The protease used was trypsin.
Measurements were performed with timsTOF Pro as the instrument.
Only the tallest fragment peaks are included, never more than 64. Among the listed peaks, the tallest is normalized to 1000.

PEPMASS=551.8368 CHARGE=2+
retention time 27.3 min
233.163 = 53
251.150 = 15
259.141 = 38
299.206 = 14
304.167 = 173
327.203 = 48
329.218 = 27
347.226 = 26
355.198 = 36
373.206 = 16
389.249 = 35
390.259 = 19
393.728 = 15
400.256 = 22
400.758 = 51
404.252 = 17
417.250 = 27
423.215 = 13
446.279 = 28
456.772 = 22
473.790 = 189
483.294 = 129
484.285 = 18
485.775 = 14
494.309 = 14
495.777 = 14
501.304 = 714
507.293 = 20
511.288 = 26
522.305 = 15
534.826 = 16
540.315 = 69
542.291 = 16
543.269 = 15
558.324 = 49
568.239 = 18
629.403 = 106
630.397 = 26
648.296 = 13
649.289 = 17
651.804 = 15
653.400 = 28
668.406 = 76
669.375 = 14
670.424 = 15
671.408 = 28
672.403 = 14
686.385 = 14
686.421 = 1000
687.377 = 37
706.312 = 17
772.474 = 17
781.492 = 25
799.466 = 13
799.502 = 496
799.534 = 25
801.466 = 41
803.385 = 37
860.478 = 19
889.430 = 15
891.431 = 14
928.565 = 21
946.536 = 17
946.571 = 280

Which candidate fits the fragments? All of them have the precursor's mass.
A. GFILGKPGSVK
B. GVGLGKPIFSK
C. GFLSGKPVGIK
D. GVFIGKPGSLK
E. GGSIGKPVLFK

GVFIGKPGSLK, choice D.

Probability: 0.99
Peak annotations: 299.206 -> internal-IGK; 304.167 -> b(3); 329.218 -> y(3)-H2O; 347.226 -> y(3); 355.198 -> internal-PGSL; 400.256 -> y(8) 2+; 404.252 -> y(4); 417.250 -> b(4); 446.279 -> internal-FIGK; 473.790 -> y(9) 2+; 483.294 -> y(5)-H2O; 484.285 -> y(5)-NH3; 501.304 -> y(5); 629.403 -> y(6); 668.406 -> y(7)-H2O; 686.421 -> y(7); 781.492 -> y(8)-H2O; 799.502 -> y(8); 928.565 -> y(9)-H2O; 946.571 -> y(9)